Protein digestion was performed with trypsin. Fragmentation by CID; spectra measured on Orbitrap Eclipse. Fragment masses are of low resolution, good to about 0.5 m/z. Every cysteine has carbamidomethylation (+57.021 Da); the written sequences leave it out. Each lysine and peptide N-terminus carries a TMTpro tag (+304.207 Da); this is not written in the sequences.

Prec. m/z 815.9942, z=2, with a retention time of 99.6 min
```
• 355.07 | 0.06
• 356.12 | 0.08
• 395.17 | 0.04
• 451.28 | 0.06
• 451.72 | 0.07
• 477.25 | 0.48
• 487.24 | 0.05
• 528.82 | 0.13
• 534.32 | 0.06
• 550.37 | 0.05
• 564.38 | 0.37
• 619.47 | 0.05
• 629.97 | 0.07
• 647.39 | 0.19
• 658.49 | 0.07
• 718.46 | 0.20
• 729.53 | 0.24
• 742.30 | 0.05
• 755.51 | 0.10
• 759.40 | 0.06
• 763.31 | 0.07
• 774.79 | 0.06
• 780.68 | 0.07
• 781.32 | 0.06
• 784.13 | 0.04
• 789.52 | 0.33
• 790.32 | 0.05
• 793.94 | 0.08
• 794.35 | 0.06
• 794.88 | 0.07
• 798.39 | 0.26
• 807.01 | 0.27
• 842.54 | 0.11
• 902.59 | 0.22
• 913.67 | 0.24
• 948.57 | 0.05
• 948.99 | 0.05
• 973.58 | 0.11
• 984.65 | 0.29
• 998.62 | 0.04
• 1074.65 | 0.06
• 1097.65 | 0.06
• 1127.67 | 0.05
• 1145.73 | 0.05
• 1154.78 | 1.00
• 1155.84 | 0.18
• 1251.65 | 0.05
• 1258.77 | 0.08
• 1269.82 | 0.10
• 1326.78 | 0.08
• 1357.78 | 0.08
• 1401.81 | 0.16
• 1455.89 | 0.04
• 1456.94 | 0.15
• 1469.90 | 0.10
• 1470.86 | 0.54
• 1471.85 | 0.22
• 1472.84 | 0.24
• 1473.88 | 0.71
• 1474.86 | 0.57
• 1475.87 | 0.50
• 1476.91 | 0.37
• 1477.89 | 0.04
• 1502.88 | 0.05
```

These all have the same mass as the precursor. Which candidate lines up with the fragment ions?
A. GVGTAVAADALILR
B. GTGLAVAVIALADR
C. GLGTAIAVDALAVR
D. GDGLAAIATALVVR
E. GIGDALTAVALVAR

D (GDGLAAIATALVVR). b and y ion matches: 5 for A, 5 for B, 5 for C, 20 for D and 7 for E.

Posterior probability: 0.99
Marked peaks: 1154.78 is y12, 477.25 is b2, 789.52 is b6, 984.65 is y10, 807.01 is prec-H2O 2+, 913.67 is y9, 729.53 is y7, 902.59 is b7, 718.46 is b5, 647.39 is b4, 1155.84 is y12 M+1, 1456.94 is b13, 842.54 is y8, 973.58 is b8, 1269.82 is y13, 1258.77 is b11, 1357.78 is b12, 658.49 is y6, 1074.65 is b9, 534.32 is b3, 1097.65 is y11, 1127.67 is b10-H2O, 619.47 is a4, 1145.73 is b10, 790.32 is b6 M+1